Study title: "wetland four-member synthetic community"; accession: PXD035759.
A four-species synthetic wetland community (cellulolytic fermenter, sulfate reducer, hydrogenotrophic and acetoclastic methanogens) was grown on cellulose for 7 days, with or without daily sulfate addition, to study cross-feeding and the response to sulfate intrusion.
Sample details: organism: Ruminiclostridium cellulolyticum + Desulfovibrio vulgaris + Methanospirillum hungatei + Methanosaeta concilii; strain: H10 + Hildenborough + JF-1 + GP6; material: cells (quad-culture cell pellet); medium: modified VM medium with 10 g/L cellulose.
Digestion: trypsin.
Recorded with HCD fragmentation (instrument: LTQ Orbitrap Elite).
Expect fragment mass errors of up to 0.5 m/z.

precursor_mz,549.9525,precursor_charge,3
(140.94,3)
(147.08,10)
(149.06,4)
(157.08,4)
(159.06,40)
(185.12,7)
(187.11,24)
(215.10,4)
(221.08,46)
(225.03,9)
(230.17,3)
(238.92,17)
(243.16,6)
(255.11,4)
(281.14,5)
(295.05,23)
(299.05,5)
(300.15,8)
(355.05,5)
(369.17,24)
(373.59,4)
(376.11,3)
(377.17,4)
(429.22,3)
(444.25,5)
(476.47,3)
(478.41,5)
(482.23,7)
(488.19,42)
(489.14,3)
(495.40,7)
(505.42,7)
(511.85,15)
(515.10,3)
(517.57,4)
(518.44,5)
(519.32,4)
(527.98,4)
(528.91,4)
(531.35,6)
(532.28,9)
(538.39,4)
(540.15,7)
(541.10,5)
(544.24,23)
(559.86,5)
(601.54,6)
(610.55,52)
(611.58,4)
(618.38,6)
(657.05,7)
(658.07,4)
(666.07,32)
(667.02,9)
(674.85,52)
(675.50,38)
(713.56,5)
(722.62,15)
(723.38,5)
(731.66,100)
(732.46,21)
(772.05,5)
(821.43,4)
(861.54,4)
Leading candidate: DALETEKDKLQTEK
Match confidence: 99%
Mods: none | Calculated monoisotopic mass: 1646.8363 Da | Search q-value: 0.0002 | Protein match: Magnesium transporter MgtE intracellular domain-containing protein (Ccel_2046, B8I3P9) | Location: 149-162 | Species: Ruminiclostridium cellulolyticum | Neutral mass: 1646.836 Da
Fragment ions:
- y(1), 147.08
- a(2), 159.06
- b(2), 187.11
- b(3), 300.15
- y(3), 377.17
- b(4), 429.22
- y(12) 3+, 488.19
- y(4), 505.42
- y(13) 3+, 511.85
- precursor-H2O 3+, 544.24
- y(9) 2+, 559.86
- y(10) 2+, 610.55
- y(5), 618.38
- y(11)-H2O 2+, 666.07
- y(11) 2+, 674.85
- y(12)-H2O 2+, 722.62
- y(12) 2+, 731.66
- y(7), 861.54